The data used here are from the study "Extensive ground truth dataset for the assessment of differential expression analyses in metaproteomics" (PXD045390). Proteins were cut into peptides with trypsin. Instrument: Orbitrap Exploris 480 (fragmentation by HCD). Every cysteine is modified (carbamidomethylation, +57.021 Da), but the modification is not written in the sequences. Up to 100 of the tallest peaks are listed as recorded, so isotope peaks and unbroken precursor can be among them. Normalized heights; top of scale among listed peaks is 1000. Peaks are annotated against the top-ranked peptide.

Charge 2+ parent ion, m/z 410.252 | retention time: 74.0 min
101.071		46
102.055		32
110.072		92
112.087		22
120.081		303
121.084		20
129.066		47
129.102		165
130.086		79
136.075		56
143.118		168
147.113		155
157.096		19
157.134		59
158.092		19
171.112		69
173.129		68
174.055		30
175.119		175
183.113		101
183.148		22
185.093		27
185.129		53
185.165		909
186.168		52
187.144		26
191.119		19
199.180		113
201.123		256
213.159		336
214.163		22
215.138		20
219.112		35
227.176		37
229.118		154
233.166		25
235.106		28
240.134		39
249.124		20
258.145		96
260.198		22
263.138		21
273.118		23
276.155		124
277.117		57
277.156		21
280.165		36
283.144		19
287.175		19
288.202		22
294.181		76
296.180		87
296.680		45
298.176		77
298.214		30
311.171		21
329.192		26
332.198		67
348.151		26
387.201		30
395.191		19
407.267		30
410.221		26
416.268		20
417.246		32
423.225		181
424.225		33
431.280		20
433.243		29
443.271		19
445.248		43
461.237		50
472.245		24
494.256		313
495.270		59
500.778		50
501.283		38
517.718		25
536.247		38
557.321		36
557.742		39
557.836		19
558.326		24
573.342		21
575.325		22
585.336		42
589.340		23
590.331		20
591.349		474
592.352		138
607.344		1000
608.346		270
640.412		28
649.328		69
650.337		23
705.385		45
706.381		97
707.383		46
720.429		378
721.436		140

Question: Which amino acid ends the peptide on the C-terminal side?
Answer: Lysine, i.e. K.

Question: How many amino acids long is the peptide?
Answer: 7 residues.

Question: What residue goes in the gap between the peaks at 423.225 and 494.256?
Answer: For a gap of 71.031, the match is alanine (A), with residue mass 71.037.

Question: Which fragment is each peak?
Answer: 147.11: y1 +K | 276.16: y2 +E | 423.23: y3 +F | 494.26: y4 +A | 607.34: y5 +L | 720.43: y6 +L | 213.16: b2 +VL | 129.10: y1-18 | 130.09: y1-17 | 258.15: y2-18 | 185.17: a2 | 157.13: internal LA-28 | 185.13: internal LA | 191.12: internal AF-28 | 199.18: internal LL-28 | 219.11: internal AF | 227.18: internal LL | 249.12: internal FE-28 | 277.12: internal FE | 298.21: internal LLA | 332.20: internal LAF | 461.24: internal LAFE | 102.06: immonium E | 120.08: immonium F | 121.08: immonium F iso1 | 186.17: a2 iso1 | 214.16: b2 iso1 | 277.16: y2 iso1 | 424.23: y3 iso1 | 608.35: y5 iso1 | 721.44: y6 iso1

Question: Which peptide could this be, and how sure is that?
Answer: VLLAFEK
Est. probability: 99%

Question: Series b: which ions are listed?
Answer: b2.

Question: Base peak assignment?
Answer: The peak at m/z 607.344 is y5: the last 5 residues (LAFEK), charge 1+.

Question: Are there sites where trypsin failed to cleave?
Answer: None present.

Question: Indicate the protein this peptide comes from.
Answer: NADH:ubiquinone reductase (non-electrogenic) (RL3214, Q1MEC5, Rhizobium johnstonii), residues 137 to 143 (not unique: other genes encoding it, 13).